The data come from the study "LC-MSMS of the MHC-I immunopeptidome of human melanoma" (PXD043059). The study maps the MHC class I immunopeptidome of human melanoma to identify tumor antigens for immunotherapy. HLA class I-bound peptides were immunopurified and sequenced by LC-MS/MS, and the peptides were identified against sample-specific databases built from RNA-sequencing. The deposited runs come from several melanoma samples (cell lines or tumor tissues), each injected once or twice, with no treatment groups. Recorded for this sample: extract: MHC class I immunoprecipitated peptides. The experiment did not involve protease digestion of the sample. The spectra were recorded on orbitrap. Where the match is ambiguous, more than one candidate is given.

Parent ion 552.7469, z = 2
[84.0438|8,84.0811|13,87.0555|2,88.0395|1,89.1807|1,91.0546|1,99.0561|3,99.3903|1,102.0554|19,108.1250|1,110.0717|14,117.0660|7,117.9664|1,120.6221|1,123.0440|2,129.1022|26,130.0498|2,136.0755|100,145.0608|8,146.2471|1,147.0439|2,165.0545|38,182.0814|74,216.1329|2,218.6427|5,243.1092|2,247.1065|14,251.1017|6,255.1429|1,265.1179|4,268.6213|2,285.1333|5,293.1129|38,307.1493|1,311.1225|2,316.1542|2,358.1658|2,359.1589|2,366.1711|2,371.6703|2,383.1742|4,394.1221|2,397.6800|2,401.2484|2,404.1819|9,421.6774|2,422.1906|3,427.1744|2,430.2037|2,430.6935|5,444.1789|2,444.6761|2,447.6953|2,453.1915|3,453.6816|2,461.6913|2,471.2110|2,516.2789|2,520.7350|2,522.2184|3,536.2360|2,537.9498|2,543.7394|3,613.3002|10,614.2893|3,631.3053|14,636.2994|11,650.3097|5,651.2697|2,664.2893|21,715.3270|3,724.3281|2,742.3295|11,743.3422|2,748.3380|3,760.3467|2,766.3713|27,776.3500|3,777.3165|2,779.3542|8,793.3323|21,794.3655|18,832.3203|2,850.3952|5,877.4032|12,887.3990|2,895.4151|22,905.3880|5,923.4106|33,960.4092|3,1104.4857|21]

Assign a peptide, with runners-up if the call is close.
{"GSKKDDYEY": "high"}

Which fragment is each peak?
Imm-E-H2O at 84.04, Imm-K-NH3 at 84.08, Imm-D at 88.04, Imm-E at 102.06, a2 at 117.07, Imm-Y at 136.08, b2 at 145.06, y1 at 182.08, int SK at 216.13, b3-H2O at 255.14, y2-H2O at 293.11, b6-H2O++ at 307.15, y2 at 311.12, b6++ at 316.15, int DDY at 394.12, b7++ at 397.68, b4 at 401.25, b5 at 516.28, int KDDY at 522.22, precursor-H2O++ at 543.74, b6-H2O at 613.30, b6-NH3 at 614.29, b6 at 631.31, a7 at 766.37, b7-H2O at 776.35, b7 at 794.37, y6 at 832.32, a8 at 895.42, b8-H2O at 905.39, b8 at 923.41, precursor at 1104.49

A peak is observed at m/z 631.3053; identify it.
The signal at m/z 631.3053 is annotated b6: the first 6 residues (GSKKDD), charge 1+.

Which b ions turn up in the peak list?
b2, b4, b5, b6, b7 and b8.